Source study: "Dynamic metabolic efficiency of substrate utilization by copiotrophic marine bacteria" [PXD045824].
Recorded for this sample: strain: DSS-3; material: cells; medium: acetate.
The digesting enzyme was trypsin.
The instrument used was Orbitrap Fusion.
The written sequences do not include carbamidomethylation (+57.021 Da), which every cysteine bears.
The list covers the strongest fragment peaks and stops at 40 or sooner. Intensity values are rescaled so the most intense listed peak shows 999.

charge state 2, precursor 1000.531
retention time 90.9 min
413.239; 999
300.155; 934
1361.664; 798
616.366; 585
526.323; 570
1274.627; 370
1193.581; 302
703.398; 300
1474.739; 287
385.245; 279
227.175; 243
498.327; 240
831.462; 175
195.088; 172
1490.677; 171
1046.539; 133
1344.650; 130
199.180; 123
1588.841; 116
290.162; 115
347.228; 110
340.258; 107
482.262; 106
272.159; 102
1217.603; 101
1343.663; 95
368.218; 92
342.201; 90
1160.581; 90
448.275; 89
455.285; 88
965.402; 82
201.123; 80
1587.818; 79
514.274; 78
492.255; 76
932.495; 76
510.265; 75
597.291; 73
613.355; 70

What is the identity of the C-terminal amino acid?
Lysine, K.

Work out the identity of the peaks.
347.228 = y3; 448.275 = y4; 616.366 = y6; 703.398 = y7; 831.462 = y9; 932.495 = y10; 1046.539 = y12; 1160.581 = y13; 1217.603 = y14; 1274.627 = y15; 1361.664 = y16; 1474.739 = y17; 1587.818 = y18; 300.155 = b3; 413.239 = b4; 526.323 = b5; 1343.663 = y16-H2O; 1344.650 = y16-NH3; 272.159 = a3; 385.245 = a4; 498.327 = a5; 199.180 = int II-CO; 201.123 = int IS; 227.175 = int II; 340.258 = int IIL; 342.201 = int DII; 455.285 = int DIIL

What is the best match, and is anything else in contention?
ADIILISGGNGGTGASPATSIK (99%)

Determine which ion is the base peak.
m/z 413.239 is assigned as b4, that is, the first 4 residues (ADII), charge 1+.

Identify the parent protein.
Glutamate synthase [NADPH] large chain (gltB, Q5LLZ6, Ruegeria pomeroyi), residues 1047 to 1068.